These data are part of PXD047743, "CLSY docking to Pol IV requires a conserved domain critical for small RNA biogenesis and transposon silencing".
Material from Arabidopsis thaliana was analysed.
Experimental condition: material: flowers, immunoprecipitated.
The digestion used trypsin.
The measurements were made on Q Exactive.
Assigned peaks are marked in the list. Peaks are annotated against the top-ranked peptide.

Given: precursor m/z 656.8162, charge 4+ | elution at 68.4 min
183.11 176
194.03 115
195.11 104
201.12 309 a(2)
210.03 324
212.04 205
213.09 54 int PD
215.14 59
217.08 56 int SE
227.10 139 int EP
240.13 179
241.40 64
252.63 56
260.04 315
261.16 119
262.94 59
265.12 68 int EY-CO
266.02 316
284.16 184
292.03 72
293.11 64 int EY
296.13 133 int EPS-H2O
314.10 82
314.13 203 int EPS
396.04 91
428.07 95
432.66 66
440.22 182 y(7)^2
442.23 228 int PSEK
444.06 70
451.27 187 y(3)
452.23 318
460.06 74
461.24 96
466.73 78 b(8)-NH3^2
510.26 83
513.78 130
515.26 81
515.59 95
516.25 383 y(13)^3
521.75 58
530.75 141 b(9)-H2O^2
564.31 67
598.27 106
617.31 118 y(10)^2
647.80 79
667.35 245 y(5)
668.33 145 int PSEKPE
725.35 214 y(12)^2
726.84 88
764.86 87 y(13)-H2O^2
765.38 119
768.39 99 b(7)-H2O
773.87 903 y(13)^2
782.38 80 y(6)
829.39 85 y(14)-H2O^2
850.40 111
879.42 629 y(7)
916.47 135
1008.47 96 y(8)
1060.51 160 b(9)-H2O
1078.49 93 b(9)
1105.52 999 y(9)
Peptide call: EVKKDGEYEPSEKPEPDTDYIR (confidence 0.90)
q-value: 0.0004
Observed mass: 2623.236 Da
Residues the ladder does not order: E1-E9, S11-E12, T18-D19, Y20-R22